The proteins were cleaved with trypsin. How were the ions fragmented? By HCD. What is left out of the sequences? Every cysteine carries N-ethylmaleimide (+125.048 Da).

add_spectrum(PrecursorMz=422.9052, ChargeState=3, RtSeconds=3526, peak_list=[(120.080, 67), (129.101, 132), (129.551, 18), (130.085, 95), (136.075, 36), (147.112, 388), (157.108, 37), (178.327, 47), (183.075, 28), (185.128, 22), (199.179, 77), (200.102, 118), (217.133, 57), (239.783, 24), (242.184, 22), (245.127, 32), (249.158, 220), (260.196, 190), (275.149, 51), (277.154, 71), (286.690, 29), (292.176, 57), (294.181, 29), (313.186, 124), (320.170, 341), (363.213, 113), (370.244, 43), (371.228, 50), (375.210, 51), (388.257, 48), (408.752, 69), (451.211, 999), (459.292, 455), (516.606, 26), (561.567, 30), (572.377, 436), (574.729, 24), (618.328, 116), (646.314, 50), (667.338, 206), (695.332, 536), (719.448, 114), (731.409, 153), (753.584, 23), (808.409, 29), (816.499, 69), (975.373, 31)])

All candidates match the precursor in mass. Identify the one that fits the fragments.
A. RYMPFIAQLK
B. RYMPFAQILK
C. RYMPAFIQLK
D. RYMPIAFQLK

A = RYMPFIAQLK. Compare the matched b and y ions: 13 for A, 10 for B, 8 for C and 8 for D.

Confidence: 99%
Fragment assignments: 451.211 [b3], 695.332 [b5], 459.292 [y4], 572.377 [y5], 147.112 [y1], 320.170 [b2], 667.338 [a5], 260.196 [y2], 129.101 [y1-H2O], 313.186 [int IAQ], 200.102 [int AQ], 719.448 [y6], 130.085 [y1-NH3], 816.499 [y7], 408.752 [y7++], 120.080 [F immonium], 217.133 [int PF-CO], 292.176 [a2], 371.228 [y3-NH3], 388.257 [y3], 370.244 [y3-H2O], 136.075 [Y immonium], 245.127 [int PF], 808.409 [b6], 286.690 [y5++], 242.184 [y2-H2O], 185.128 [int IA]